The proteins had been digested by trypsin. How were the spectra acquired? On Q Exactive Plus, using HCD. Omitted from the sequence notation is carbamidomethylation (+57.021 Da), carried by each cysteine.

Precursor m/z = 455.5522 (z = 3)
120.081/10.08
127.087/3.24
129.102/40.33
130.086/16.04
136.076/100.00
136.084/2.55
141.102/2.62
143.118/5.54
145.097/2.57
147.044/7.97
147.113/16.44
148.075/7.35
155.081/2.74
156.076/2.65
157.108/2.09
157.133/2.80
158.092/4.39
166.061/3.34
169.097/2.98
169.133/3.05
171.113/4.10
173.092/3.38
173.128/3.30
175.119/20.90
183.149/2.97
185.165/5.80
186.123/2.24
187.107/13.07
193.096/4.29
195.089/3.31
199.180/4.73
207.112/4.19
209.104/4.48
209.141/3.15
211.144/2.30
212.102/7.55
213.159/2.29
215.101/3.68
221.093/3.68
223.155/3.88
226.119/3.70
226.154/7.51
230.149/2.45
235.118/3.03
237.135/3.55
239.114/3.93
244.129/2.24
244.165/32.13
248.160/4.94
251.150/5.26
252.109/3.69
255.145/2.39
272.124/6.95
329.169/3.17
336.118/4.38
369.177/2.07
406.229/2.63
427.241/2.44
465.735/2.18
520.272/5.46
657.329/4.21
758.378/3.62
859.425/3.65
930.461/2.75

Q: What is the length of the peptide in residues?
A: Peptide length = 13 residues.

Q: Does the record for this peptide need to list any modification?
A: No reportable modification.

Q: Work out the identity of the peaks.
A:
- 147.113: y1 +K
- 248.160: y2 +T
- 406.229: y4 +SA
- 520.272: y5 +N
- 657.329: y6 +H
- 329.169: y6++
- 758.378: y7 +T
- 859.425: y8 +T
- 930.461: y9 +A
- 465.735: y9++
- 221.093: b2 +YG
- 336.118: b3 +D
- 129.102: y1-H2O
- 130.086: y1-NH3
- 230.149: y2-H2O
- 193.096: a2
- 272.124: int(GDV)
- 136.076: Imm-Y

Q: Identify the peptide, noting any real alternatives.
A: YGDVATTHNSATK, confident, 99%

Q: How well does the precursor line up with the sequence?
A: Theoretical m/z 455.5529; mass error -1.5 ppm.

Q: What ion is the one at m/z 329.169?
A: The m/z 329.169 peak is y6++, meaning the last 6 residues (HNSATK), charge 2+.

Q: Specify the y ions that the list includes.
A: y1, y2, y4, y5, y6, y7, y8 and y9.